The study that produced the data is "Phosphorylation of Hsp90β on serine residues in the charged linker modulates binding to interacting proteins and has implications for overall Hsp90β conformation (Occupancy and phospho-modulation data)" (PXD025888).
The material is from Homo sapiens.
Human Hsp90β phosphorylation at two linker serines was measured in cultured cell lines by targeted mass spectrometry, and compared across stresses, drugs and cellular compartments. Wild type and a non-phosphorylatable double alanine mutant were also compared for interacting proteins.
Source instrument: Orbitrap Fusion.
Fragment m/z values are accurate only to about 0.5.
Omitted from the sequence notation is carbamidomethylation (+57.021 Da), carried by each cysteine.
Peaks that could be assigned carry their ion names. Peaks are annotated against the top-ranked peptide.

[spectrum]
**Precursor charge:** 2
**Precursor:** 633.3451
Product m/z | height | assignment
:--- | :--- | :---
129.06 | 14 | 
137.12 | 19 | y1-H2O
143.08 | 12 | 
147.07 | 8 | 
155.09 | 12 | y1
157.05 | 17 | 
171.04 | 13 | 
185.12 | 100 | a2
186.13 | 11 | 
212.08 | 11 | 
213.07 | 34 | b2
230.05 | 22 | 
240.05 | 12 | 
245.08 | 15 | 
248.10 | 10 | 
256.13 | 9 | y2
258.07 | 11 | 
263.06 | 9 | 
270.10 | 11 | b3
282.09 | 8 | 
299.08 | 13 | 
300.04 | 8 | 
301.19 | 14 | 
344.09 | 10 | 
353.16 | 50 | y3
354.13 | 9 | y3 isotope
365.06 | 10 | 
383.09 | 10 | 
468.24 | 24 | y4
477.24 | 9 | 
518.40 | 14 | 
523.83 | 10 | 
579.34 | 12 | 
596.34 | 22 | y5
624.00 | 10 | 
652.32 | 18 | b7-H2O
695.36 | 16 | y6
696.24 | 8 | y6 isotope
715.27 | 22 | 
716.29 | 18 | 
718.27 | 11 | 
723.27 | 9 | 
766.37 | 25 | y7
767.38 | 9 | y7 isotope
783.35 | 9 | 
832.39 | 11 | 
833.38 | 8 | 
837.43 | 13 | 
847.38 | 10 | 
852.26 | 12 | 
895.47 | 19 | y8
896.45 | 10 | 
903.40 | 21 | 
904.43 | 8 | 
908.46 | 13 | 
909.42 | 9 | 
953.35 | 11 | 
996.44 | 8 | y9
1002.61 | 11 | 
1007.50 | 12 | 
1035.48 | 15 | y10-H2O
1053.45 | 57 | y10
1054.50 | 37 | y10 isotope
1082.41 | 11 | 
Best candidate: VLGTEAVQDPTK[Label:13C(6)15N(2)]
Match confidence: firm, 99%
Other candidates: none
Theoretical neutral mass: 1264.6754 Da
Mass error: +0.2 ppm
Matched intensity: 49%
Bonds covered: 10 of 11
Protein: U4/U6 small nuclear ribonucleoprotein Prp3 (PRPF3, O43395)
Organism: Homo sapiens
Observed mass: 1264.676 Da